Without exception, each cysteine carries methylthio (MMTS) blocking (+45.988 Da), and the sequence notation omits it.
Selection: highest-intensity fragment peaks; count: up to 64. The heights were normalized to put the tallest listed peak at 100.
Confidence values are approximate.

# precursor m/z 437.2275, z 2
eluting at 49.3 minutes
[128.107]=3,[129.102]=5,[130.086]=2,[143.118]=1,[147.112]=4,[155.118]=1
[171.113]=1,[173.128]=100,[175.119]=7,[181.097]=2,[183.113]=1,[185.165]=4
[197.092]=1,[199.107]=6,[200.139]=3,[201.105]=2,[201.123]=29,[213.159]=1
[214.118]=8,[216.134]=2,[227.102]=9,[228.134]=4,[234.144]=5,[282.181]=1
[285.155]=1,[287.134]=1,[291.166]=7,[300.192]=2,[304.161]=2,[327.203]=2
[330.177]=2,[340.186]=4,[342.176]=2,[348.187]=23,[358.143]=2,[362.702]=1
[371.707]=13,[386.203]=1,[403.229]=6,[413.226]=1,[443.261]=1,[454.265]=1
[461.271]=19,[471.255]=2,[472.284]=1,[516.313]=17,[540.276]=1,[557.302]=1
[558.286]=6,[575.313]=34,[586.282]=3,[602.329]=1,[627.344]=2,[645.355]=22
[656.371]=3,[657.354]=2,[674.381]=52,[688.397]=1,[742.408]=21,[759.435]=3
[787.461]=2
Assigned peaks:
mz,ion
645.355,y5
742.408,y6
516.313,y4
371.707,y6++
175.119,y1
403.229,y3
340.186,internal-PEI
627.344,y5-H2O
358.143,b3
304.161,y2
201.105,a2
362.702,y6-H2O++
287.134,y2-NH3
386.203,y3-NH3
Possible sequences:
  MPEIVER (confidence 99%)
Mods: none
Calculated monoisotopic mass: 872.4426 Da
Precursor mass error: -2.4 ppm
Share of listed intensity explained: 22%
Cleavages seen: 6 of 6
Order not shown by the fragments: none

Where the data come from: Species of origin: Marchantia polymorpha. Enzyme used for proteolysis: trypsin. Spectra were acquired by HCD fragmentation; the instrument was Orbitrap Exploris 480.